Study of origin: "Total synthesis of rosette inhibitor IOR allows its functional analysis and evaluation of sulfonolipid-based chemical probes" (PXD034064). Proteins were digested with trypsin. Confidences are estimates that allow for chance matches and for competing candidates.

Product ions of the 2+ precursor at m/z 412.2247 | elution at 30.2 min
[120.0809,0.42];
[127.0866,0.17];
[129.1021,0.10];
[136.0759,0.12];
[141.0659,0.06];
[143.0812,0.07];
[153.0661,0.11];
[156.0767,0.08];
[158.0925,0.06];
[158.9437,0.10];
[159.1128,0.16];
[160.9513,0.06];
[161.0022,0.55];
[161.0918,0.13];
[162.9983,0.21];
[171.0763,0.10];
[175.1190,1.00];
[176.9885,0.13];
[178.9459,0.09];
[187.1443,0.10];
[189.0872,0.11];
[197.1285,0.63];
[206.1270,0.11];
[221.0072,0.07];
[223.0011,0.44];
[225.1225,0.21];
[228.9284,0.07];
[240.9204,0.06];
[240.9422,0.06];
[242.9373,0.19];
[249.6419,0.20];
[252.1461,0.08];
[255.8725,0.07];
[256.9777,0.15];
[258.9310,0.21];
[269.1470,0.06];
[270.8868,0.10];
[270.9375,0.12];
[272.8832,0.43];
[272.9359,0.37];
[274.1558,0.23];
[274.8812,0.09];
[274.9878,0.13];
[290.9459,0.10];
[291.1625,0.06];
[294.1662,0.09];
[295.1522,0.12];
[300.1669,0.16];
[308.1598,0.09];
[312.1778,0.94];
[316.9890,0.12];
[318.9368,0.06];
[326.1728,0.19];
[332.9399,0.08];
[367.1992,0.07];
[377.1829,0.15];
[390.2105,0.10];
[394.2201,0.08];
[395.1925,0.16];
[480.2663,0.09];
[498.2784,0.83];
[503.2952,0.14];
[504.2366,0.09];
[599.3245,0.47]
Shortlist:
- [-17.0265]-QLTSVHR: 0.95
Chemical formula: C35H58N12O11; Calculated mass: 822.4348 Da; Intensity explained: 47%; Bonds covered: 4 of 6; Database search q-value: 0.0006; Protein: Ribosomal protein L15 (PTSG_08152, F2UI53); Species: Salpingoeca rosetta; Precursor neutral mass: 822.435 Da
Fragment annotation: y1-NH3 158.09 | internal-TS-CO 161.09 | internal-TS-H2O 171.08 | y1 175.12 | internal-TS 189.09 | a2 197.13 | b2 225.12 | y4++ 249.64 | y5-H2O++ 291.16 | y2-H2O 294.17 | y2-NH3 295.15 | y5++ 300.17 | b3-H2O 308.16 | y2 312.18 | b3 326.17 | y3-NH3 394.22 | b4-H2O 395.19 | y4-H2O 480.27 | y4 498.28 | y5 599.32